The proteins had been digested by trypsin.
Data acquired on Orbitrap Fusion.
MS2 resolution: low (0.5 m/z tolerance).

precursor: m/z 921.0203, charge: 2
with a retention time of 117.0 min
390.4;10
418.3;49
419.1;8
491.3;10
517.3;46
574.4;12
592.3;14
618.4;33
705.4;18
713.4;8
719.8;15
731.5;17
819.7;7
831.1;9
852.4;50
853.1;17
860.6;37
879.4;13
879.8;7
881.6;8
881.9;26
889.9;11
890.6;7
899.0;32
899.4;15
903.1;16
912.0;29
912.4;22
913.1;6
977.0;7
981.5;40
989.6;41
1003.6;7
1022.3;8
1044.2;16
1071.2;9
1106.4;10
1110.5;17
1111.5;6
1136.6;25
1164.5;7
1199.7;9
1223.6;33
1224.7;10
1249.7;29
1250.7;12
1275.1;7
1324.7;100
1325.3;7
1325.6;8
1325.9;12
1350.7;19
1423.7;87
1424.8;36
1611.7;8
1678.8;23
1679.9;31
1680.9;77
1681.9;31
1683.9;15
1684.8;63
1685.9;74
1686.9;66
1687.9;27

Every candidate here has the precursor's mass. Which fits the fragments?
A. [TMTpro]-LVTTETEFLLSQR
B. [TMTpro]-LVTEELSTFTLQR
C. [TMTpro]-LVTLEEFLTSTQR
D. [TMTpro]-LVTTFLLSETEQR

Chosen: C ([TMTpro]-LVTLEEFLTSTQR).

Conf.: 99%
Assigned peaks: 491.3 is y4 | 592.3 is y5 | 705.4 is y6 | 852.4 is y7 | 981.5 is y8 | 1110.5 is y9 | 1223.6 is y10 | 1324.7 is y11 | 1423.7 is y12 | 418.3 is b1 | 517.3 is b2 | 618.4 is b3 | 731.5 is b4 | 860.6 is b5 | 989.6 is b6 | 1136.6 is b7 | 1249.7 is b8 | 1350.7 is b9 | 574.4 is y5-H2O | 713.4 is b4-H2O | 390.4 is a1 | 912.0 is parent-H2O++ | 1111.5 is y9 isotope | 1224.7 is y10 isotope | 1250.7 is b8 isotope | 1424.8 is y12 isotope